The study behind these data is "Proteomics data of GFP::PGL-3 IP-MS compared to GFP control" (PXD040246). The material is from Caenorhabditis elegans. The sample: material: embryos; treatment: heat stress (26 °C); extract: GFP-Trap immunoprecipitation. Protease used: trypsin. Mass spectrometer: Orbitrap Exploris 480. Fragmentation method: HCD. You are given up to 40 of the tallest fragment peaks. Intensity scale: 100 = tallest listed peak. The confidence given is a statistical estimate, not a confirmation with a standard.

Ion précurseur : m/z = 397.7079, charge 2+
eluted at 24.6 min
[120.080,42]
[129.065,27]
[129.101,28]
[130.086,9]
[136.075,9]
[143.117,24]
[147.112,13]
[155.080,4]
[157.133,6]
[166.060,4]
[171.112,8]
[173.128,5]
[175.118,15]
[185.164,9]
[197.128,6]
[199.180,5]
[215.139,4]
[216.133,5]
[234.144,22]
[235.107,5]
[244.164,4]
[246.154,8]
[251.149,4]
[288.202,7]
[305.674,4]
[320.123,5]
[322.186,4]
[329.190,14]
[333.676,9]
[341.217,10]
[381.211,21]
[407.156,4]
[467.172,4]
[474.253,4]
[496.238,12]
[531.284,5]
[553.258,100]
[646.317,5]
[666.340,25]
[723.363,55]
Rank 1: AGLGDFSK (very likely, 90%)
Modified residues: none | Elemental formula: C35H55N9O12 | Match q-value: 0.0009 | Protein: Peptidyl-prolyl cis-trans isomerase 4 (cyn-4, P52012) | Location: 515-522 | Species: Caenorhabditis elegans | Neutral mass: 793.401 Da | Order not fixed by the main ion series: none
Fragment ions:
[120.080,42] "immonium F"
[129.065,27] "b2"
[129.101,28] "y1-18"
[130.086,9] "y1-17"
[136.075,9] "?"
[143.117,24] "internal-GL-28"
[147.112,13] "y1"
[155.080,4] "?"
[157.133,6] "?"
[166.060,4] "?"
[171.112,8] "internal-GL"
[173.128,5] "?"
[175.118,15] "?"
[185.164,9] "?"
[197.128,6] "?"
[199.180,5] "?"
[215.139,4] "?"
[216.133,5] "y2-18"
[234.144,22] "y2"
[235.107,5] "internal-FS"
[244.164,4] "?"
[246.154,8] "?"
[251.149,4] "?"
[288.202,7] "?"
[305.674,4] "?"
[320.123,5] "internal-GDF"
[322.186,4] "?"
[329.190,14] "?"
[333.676,9] "y6^2+"
[341.217,10] "?"
[381.211,21] "y3"
[407.156,4] "internal-GDFS"
[467.172,4] "?"
[474.253,4] "?"
[496.238,12] "y4"
[531.284,5] "?"
[553.258,100] "y5"
[646.317,5] "?"
[666.340,25] "y6"
[723.363,55] "y7"